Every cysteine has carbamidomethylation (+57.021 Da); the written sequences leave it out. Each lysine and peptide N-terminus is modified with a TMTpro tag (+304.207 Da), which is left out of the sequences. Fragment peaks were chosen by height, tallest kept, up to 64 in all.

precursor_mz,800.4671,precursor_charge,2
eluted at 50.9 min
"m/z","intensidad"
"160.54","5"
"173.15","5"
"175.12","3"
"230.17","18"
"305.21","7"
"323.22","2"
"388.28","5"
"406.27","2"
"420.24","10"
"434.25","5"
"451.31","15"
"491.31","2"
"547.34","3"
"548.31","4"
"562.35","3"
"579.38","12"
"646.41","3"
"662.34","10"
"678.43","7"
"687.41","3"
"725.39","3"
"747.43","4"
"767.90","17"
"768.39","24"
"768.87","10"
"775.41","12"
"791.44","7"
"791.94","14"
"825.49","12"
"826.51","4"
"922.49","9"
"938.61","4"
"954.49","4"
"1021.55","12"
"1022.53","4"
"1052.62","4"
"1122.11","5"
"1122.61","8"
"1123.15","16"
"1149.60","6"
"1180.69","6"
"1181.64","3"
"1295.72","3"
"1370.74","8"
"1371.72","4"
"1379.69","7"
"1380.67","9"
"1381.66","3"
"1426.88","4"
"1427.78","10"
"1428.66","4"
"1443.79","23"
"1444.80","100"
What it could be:
1) DQNIFVQK (99%)
PTMs: only the fixed ones
Calculated monoisotopic mass: 1598.9277 Da
Explained intensity: 33%
Bond coverage: 7 of 7
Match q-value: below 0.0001
Order taken from the database: none
Marked peaks: y1+ 451.31; y2+ 579.38; y3+ 678.43; y4+ 825.49; y5+ 938.61; y6+ 1052.62; y7+ 1180.69; b1+ 420.24; b2+ 548.31; b3+ 662.34; b4+ 775.41; b5+ 922.49; b6+ 1021.55; b7+ 1149.60; y2-NH3+ 562.35; a4+ 747.43; parent-H2O++ 791.44; parent-NH3++ 791.94; whole tag 305.21

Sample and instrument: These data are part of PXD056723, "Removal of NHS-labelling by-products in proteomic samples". The study's record names Homo sapiens and Bos taurus. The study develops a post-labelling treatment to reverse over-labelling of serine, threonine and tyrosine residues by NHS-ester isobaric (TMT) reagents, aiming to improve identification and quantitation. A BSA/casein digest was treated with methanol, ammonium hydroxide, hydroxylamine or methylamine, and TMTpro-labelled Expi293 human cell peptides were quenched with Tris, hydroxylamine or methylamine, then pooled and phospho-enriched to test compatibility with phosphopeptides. The peptides result from digestion with trypsin. Acquisition details: instrument Orbitrap Ascend, fragmentation HCD.